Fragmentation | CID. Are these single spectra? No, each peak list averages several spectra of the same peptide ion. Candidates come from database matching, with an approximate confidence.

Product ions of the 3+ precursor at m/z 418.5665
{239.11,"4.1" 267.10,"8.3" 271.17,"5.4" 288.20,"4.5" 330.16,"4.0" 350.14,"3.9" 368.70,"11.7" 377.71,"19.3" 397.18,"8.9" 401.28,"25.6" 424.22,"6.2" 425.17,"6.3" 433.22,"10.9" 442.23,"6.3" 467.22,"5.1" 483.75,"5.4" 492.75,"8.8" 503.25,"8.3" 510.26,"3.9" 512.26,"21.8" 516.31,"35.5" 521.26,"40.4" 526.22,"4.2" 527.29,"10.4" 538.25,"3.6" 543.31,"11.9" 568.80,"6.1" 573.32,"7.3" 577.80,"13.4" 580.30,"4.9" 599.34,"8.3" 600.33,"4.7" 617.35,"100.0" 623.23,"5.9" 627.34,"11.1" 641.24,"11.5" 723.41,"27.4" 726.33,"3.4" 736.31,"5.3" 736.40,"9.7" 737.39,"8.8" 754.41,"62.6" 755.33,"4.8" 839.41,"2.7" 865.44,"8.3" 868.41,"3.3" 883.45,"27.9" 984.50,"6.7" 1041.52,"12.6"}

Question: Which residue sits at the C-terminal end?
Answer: Arginine, written R.

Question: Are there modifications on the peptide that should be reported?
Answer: No, none to report.

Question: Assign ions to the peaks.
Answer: 617.35 (y5+); 754.41 (y6+); 521.26 (y9++); 516.31 (y4+); 883.45 (y7+); 401.28 (y3+); 512.26 (y9-H2O++); 377.71 (y6++); 577.80 (y10++); 1041.52 (y9+); 368.70 (y6-H2O++); 627.34 (prec++); 433.22 (y7-H2O++); 736.40 (y6-H2O+); 492.75 (y8++); 737.39 (y6-NH3+); 865.44 (y7-H2O+); 267.10 (internal EH); 599.34 (y5-H2O+); 984.50 (y8+); 425.17 (internal GTEH); 442.23 (y7++); 568.80 (y10-H2O++); 271.17 (y2-NH3+); 483.75 (b9++); 467.22 (internal HTDI); 600.33 (y5-H2O+ isotope); 288.20 (y2+); 239.11 (internal HT); 330.16 (internal TDI)

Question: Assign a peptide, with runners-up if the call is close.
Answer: VIGTEHTDIIR
Assignment confidence: very high

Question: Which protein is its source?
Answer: Sucrose synthase 1 (SH-1, P04712), residues 351 to 361.

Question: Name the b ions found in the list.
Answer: b9.

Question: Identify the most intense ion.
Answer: m/z: 617.35 | Ion: y5+ | Description: the last 5 residues (TDIIR), charge 1+

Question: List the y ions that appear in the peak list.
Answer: y2, y3, y4, y5, y6, y7, y8, y9 and y10.